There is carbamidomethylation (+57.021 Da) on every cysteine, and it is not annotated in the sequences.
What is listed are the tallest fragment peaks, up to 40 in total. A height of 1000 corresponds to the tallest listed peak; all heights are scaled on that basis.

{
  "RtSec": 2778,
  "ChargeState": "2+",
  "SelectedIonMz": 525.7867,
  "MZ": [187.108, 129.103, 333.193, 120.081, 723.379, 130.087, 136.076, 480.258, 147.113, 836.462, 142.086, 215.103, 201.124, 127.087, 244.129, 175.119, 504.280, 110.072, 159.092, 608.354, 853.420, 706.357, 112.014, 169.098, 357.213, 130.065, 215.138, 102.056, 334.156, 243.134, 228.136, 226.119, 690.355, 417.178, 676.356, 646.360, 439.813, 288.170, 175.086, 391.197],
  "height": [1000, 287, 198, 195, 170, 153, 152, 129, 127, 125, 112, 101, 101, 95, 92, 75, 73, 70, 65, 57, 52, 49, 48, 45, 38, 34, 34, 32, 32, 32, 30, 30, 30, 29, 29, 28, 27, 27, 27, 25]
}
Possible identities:
* DVIDKFWK	secure
Modifications: none; Error: +4.1 ppm; Matched intensity: 72%; Bond coverage: 6 of 7; Order not fixed by the main ion series: D1-V2
Fragment annotation: immonium F = 120.081; y1-H2O+ = 129.103; y1-NH3+ = 130.087; y1+ = 147.113; immonium W = 159.092; a2+ = 187.108; b2+ = 215.103; internal DK = 244.129; y2+ = 333.193; internal FW = 334.156; internal IDK = 357.213; internal DKF = 391.197; y3+ = 480.258; internal IDKF = 504.280; y4+ = 608.354; y5-NH3+ = 706.357; y5+ = 723.379; y6+ = 836.462

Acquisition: Conditions of this sample: organism: Treponema pedis; material: cell pellet. enzyme=trypsin. The instrument in this experiment was Q Exactive.